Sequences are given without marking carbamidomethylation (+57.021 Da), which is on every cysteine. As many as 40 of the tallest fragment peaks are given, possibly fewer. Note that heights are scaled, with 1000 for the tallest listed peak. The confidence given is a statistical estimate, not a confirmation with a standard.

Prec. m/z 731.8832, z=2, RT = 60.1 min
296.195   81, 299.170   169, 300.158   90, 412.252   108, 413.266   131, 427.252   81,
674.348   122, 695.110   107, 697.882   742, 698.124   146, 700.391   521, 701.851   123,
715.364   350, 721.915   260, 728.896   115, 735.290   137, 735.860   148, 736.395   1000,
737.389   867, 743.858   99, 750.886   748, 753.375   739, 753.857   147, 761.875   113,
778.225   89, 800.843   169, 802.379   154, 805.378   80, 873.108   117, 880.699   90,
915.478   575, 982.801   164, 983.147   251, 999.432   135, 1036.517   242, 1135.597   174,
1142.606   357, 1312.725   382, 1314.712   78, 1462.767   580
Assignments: y10 (1036.52), y11 (1135.60), b4 (427.25), precursor (1462.77)
Interpretation: DLVVLDADLSSSTK (low, 60%); or none of these (low, 40%)
Observed mass: 1461.752 Da

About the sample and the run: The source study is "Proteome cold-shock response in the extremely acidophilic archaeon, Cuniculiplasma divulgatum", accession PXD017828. The sample originates from Cuniculiplasma divulgatum. Conditions of this sample: strain: S5 (JCM 30642T); material: cells; medium: modified DSMZ medium 88. Protein digestion was performed with trypsin.